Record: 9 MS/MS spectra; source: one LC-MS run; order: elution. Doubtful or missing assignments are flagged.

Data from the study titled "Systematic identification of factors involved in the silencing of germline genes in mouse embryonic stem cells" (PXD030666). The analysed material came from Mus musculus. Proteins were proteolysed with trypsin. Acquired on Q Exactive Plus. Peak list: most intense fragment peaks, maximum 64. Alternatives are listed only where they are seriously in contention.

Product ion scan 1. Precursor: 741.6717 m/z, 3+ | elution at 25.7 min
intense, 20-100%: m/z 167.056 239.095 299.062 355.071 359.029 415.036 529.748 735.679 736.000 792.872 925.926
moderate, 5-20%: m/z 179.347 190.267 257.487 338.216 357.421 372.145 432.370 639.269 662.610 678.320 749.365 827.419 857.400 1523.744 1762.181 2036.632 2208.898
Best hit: KDEHESAAPAEGEGGSDRQPR
Confidence in the match: 90%
Marked peaks: 529.748 is y10^2, 639.269 is b5, 678.320 is y13^2, 735.679 is precursor-18^3, 736.000 is precursor-17^3, 749.365 is y15^2, 792.872 is y16^2, 857.400 is y17^2, 925.926 is y18^2

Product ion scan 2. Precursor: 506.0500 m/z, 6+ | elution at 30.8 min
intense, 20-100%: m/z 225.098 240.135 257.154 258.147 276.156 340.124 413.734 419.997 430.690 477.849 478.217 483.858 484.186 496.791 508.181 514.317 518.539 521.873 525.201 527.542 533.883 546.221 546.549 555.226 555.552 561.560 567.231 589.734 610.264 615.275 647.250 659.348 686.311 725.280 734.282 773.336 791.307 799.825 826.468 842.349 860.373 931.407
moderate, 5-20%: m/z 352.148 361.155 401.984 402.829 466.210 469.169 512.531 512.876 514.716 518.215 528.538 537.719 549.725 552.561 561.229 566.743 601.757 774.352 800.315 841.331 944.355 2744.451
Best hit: QGHSDSHYSSHSSSNTLSSNASSAHSDEK
Confidence in the match: 90%
Marked peaks: 225.098 is int(HS), 258.147 is y2-18, 276.156 is y2, 340.124 is int(HSD), 430.690 is y8^2, 466.210 is y9^2, 469.169 is int(HSDE), 478.217 is y4, 508.181 is b5-17, 514.716 is y10-17^2, 525.201 is b5, 566.743 is y11^2, 567.231 is b16^3, 601.757 is y12-17^2, 610.264 is y12^2, 615.275 is y5, 647.250 is b12-17^2, 686.311 is y6, 734.282 is b14-17^2, 773.336 is y7, 774.352 is y15^2, 791.307 is b15-17^2, 799.825 is b15^2, 841.331 is b16-18^2, 860.373 is y8, 931.407 is y9

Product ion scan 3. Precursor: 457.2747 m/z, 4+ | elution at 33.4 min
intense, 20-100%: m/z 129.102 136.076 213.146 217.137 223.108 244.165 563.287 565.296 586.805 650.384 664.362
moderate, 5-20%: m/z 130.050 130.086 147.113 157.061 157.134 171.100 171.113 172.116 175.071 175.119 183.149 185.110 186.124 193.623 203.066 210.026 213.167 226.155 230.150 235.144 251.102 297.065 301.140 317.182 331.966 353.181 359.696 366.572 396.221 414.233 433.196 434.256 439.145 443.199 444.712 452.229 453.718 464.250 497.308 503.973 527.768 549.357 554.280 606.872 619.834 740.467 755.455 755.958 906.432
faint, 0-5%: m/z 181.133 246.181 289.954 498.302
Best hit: KSTPLSDTKKPSALKPK
Confidence in the match: 99%
Marked peaks: 129.102 is y1-18, 130.086 is y1-17, 147.113 is y1, 226.155 is y2-18, 244.165 is y2, 317.182 is b3, 366.572 is y10^3, 396.221 is b4-18, 414.233 is b4, 503.973 is y14^3, 549.357 is y10^2, 606.872 is y11^2, 650.384 is y12^2, 740.467 is y7, 755.455 is y14^2, 755.958 is y14^2 iso1

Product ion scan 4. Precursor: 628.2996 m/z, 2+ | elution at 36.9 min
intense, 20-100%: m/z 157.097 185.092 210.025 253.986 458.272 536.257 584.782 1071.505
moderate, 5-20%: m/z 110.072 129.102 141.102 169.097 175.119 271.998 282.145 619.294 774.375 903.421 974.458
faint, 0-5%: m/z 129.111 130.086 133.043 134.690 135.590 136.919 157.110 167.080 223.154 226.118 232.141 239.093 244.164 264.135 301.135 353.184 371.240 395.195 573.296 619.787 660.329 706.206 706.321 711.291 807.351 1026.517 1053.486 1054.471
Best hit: SPPAENSDSPVR
Confidence in the match: 99%
Marked peaks: 141.102 is int(PA-28), 157.097 is a2, 157.110 is y1-18, 167.080 is b2-18, 169.097 is int(PA), 175.119 is y1, 185.092 is b2, 264.135 is b3-18, 282.145 is b3, 353.184 is b4, 371.240 is y3, 395.195 is int(PPAE), 458.272 is y4, 536.257 is y10^2, 573.296 is y5, 584.782 is y11^2, 619.294 is precursor-18^2, 619.787 is precursor-17^2, 660.329 is y6, 774.375 is y7, 903.421 is y8, 974.458 is y9, 1053.486 is y10-18, 1054.471 is y10-17, 1071.505 is y10

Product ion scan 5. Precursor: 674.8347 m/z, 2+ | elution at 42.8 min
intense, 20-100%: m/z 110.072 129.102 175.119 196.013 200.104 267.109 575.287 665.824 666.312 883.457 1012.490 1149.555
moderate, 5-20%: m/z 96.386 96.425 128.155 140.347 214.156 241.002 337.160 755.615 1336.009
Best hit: AQHESELEHLR
Confidence in the match: 90%
Marked peaks: 110.072 is imm H, 175.119 is y1, 200.104 is b2, 267.109 is int(HE), 337.160 is b3, 575.287 is y9^2, 665.824 is precursor-18^2, 666.312 is precursor-17^2, 883.457 is y7, 1012.490 is y8, 1149.555 is y9

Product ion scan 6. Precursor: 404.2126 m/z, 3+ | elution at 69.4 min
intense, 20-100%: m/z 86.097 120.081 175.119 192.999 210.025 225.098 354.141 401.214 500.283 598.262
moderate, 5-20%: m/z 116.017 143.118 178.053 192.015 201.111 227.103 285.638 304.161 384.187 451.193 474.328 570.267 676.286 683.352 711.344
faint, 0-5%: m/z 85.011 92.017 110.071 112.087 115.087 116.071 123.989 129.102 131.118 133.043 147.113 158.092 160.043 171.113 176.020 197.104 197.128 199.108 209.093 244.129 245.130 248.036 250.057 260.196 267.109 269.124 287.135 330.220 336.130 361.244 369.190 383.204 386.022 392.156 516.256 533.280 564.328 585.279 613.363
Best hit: SHEPFIVPER
Confidence in the match: 99%
Marked peaks: 86.097 is imm L/I, 110.071 is imm H, 112.087 is imm R-17, 120.081 is imm F, 158.092 is y1-17, 175.119 is y1, 197.104 is a2, 197.128 is int(VP), 199.108 is int(EP-28), 201.111 is y3^2, 209.093 is int(EP-18), 225.098 is b2, 227.103 is int(EP), 245.130 is int(PF), 267.109 is int(HE), 287.135 is y2-17, 304.161 is y2, 336.130 is b3-18, 354.141 is b3, 383.204 is y3-18, 384.187 is y3-17, 401.214 is y3, 451.193 is b4, 500.283 is y4, 570.267 is a5, 598.262 is b5, 613.363 is y5, 683.352 is a6, 711.344 is b6

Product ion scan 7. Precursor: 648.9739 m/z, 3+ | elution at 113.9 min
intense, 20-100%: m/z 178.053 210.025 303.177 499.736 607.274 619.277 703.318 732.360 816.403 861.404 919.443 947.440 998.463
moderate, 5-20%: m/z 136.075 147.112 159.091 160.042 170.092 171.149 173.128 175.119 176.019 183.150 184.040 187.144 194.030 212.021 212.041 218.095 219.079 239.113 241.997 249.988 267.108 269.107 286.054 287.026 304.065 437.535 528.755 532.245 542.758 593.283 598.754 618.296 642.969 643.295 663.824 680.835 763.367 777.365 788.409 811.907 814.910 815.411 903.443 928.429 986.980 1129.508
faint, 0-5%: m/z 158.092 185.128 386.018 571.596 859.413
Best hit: C[Carbamidomethyl]RDLSALMHELSNDGAR
Confidence in the match: 99%
Marked peaks: 158.092 is y1-17, 175.119 is y1, 185.128 is int(AL), 239.113 is int(HE-28), 267.108 is int(HE), 269.107 is int(MH), 303.177 is y3, 499.736 is y9^2, 532.245 is y5, 542.758 is b9^2, 598.754 is b10-17^2, 607.274 is b10^2, 619.277 is y6, 642.969 is precursor-18^3, 643.295 is precursor-17^3, 663.824 is b11^2, 703.318 is b6, 732.360 is y7, 788.409 is a7, 816.403 is b7, 861.404 is y8, 919.443 is a8, 947.440 is b8, 998.463 is y9, 1129.508 is y10

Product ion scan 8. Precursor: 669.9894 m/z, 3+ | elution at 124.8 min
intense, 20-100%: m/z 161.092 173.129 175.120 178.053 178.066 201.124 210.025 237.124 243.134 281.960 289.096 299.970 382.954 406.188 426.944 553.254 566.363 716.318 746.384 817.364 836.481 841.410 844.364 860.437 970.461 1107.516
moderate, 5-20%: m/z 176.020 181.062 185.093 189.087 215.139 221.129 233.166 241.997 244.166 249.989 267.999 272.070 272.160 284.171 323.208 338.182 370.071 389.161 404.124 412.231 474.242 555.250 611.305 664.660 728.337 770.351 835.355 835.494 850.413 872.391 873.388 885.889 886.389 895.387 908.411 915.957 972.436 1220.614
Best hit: C[Carbamidomethyl]QDLSALLHELSNDGAHK
Confidence in the match: 99%
Marked peaks: 272.070 is b2-17, 284.171 is y2, 289.096 is b2, 338.182 is y3-17, 404.124 is b3, 412.231 is y4, 728.337 is y7, 746.384 is y14^2, 770.351 is b7-18, 841.410 is y8, 860.437 is y16^2, 915.957 is y17-17^2, 970.461 is y9, 1107.516 is y10, 1220.614 is y11

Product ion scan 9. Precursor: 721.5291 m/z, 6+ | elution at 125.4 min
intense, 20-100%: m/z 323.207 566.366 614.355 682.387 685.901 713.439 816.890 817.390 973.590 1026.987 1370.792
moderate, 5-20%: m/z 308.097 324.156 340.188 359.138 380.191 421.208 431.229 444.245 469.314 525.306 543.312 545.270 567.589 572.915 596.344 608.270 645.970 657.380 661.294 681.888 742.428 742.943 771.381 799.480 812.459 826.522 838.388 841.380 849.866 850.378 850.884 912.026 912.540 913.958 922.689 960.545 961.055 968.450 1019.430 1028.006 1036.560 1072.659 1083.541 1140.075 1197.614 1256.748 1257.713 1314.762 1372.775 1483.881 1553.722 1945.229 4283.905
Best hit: not identified